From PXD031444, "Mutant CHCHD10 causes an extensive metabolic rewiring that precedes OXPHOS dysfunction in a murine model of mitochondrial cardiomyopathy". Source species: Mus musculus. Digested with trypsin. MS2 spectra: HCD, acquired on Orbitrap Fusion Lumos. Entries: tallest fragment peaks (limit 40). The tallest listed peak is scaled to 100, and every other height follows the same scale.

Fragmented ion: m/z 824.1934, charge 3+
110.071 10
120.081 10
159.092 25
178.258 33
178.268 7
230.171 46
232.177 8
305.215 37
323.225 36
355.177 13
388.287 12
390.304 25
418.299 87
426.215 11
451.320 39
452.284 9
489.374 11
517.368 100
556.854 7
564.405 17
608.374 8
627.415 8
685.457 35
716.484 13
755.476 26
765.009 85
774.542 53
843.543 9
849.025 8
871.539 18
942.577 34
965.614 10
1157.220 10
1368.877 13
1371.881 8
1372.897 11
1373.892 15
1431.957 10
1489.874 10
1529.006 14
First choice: [+304.2071]-IVPAWAPPK[+304.2071]QPILK[+304.2071] (fairly confident, 90%)
Precursor mass error: -3.0 ppm; Bonds covered: 9 of 13; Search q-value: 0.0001; Protein: Large ribosomal subunit protein mL45 (Mrpl45, Q9D0Q7); Location: 265-278; Organism: Mus musculus; Neutral mass: 2469.558 Da
Annotated peaks: y1 (451.32), y2 (564.41), y4 (774.54), y7 (1431.96), y7^2 (716.48), y8 (1529.01), y8^2 (765.01), b1 (418.30), b2 (517.37), b4 (685.46), b5 (871.54), b6 (942.58), b10^2 (849.03), a1 (390.30), a2 (489.37), a5 (843.54), int. PAW (355.18), int. PAWA (426.22), int. QPIL (452.28), int. PPK[+304.2071] (627.42), int. PPK[+304.2071]Q (755.48), int. PPK[+304.2071]QPI (965.61), immonium W (159.09), cleaved tag (305.22)